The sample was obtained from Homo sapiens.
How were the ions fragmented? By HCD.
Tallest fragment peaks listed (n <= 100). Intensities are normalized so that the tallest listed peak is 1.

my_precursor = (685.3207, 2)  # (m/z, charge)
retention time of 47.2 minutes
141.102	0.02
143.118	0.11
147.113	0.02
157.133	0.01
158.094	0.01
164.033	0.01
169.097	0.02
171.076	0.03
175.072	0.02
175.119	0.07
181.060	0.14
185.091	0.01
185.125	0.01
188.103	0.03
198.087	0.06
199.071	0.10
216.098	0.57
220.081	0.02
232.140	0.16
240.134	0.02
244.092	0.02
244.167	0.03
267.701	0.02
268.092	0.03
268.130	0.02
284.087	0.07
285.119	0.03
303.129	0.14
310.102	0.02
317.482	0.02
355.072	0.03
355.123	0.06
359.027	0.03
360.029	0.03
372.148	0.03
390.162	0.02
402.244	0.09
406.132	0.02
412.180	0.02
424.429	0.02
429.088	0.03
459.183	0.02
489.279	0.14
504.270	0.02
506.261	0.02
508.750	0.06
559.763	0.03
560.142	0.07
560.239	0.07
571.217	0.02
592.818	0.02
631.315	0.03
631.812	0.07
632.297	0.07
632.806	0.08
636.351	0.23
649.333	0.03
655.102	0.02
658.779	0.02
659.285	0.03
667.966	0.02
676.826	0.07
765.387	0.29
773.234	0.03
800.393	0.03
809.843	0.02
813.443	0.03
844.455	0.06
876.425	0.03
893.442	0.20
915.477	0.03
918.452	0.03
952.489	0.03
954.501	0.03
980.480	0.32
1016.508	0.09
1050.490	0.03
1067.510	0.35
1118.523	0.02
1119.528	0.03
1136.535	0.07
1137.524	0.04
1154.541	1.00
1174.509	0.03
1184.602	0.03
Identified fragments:
175.119 → y1
232.140 → y2
402.244 → y4
489.279 → y5
636.351 → y6
765.387 → y7
893.442 → y8
980.480 → y9
1067.510 → y10
1154.541 → y11
216.098 → b2
303.129 → b3
390.162 → b4
158.094 → y1-NH3
876.425 → y8-NH3
1050.490 → y10-NH3
1136.535 → y11-H2O
1137.524 → y11-NH3
632.806 → y12-H2O(2+)
198.087 → b2-H2O
199.071 → b2-NH3
285.119 → b3-H2O
372.148 → b4-H2O
459.183 → b5-H2O
188.103 → a2
175.072 → internal SS
First choice: SQSSSQQ[Deamidated]FSGIGR - almost certain, 99%
PTMs: deamidation on Q7; Chemical formula: C55H88N18O23; Mass error: -0.1 ppm; Share of listed intensity explained: 67%; Cleavages seen: 10 of 12; Protein match: Probable ATP-dependent RNA helicase DDX17 (DDX17, Q92841); Protein's organism: Homo sapiens; Order not fixed by the main ion series: S1-Q2, G10-I11